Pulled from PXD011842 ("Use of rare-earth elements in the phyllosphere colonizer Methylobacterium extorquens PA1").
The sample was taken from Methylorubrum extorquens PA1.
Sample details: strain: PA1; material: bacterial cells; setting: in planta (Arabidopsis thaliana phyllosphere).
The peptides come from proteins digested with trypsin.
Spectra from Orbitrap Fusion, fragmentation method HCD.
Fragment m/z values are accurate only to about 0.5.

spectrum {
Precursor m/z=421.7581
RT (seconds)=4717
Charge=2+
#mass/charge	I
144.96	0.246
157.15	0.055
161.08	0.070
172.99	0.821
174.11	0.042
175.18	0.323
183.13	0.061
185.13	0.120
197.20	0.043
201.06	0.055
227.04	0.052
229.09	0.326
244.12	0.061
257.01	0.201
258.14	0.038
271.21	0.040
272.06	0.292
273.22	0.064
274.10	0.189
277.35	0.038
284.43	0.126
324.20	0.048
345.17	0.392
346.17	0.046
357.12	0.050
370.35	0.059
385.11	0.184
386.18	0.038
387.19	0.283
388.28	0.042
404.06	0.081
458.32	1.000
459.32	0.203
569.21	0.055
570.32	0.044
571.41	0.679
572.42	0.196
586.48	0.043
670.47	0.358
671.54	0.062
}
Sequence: [Carbamyl]-EVLALVR, probability 45%; or [Carbamyl]-EVLAIVR, probability 45%
Annotated peaks (best match): 175.18 y1 | 274.10 y2 | 387.19 y3 | 458.32 y4 | 571.41 y5 | 670.47 y6 | 172.99 b1 | 272.06 b2 | 385.11 b3 | 569.21 b5 | 157.15 y1-H2O | 257.01 y2-NH3 | 144.96 a1 | 244.12 a2 | 357.12 a3 | 386.18 b3 M+1 | 388.28 y3 M+1 | 459.32 y4 M+1 | 572.42 y5 M+1 | 671.54 y6 M+1